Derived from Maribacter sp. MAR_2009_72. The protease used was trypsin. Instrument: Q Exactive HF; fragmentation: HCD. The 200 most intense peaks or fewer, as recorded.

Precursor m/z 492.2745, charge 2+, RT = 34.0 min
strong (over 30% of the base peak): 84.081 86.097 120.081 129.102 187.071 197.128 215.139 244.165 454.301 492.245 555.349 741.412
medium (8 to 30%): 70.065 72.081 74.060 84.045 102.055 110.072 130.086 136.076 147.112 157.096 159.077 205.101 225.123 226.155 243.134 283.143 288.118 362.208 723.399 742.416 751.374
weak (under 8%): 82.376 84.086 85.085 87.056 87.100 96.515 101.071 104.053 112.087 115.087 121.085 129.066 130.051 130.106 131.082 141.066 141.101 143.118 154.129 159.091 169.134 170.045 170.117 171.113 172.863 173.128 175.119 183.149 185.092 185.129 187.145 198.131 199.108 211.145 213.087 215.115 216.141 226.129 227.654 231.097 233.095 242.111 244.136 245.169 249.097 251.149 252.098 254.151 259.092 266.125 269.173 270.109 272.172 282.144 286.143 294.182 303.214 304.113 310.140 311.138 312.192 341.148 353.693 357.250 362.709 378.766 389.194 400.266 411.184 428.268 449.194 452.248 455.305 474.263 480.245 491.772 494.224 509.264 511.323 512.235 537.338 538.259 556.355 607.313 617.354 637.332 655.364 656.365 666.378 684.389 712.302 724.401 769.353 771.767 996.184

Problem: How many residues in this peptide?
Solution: 9 amino acid residues.

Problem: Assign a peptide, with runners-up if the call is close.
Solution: ELGETPLPK (prob. 0.99)

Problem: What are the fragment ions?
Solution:
m/z 70.065: imm(P)
m/z 74.060: imm(T)
m/z 84.045: imm(E-H2O)
m/z 84.081: imm(K-NH3)
m/z 85.085: imm(K-NH3)+i
m/z 86.097: imm(L/I)
m/z 87.100: imm(L/I)+i
m/z 102.055: a1
m/z 129.102: y1-H2O
m/z 130.086: y1-NH3
m/z 130.106: y1-H2O+i
m/z 143.118: int. LG-CO
m/z 147.112: y1
m/z 159.077: int. GE-CO
m/z 171.113: int. LG
m/z 183.149: int. PL-CO
m/z 187.071: int. GE
m/z 199.108: int. TP
m/z 211.145: int. PL
m/z 213.087: int. ET-H2O
m/z 215.139: a2
m/z 216.141: a2+i
m/z 225.123: b2-H2O
m/z 226.155: y2-H2O
m/z 227.654: y4²⁺
m/z 231.097: int. ET
m/z 243.134: b2
m/z 244.136: b2+i
m/z 244.165: y2
m/z 245.169: y2+i
m/z 269.173: y5-H2O²⁺
m/z 270.109: int. GET-H2O
m/z 282.144: b3-H2O
m/z 288.118: int. GET
m/z 294.182: int. TPL-H2O
m/z 312.192: int. TPL
m/z 357.250: y3
m/z 362.208: y7-H2O²⁺
m/z 362.709: y7-H2O²⁺+i
m/z 411.184: b4-H2O
m/z 454.301: y4
m/z 455.305: y4+i
m/z 512.235: b5-H2O
m/z 537.338: y5-H2O
m/z 555.349: y5
m/z 556.355: y5+i
m/z 666.378: y6-H2O
m/z 684.389: y6
m/z 723.399: y7-H2O
m/z 724.401: y7-H2O+i
m/z 741.412: y7
m/z 742.416: y7+i

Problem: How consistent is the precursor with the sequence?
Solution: By calculation the m/z is 492.2740, which means an error of +1.0 ppm.

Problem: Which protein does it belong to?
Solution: S-adenosylmethionine:tRNA ribosyltransferase-isomerase (queA, A0A1H4JHN1, Maribacter dokdonensis), residues 150 to 158 (shared; other genes: 1).

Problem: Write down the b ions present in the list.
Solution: b2.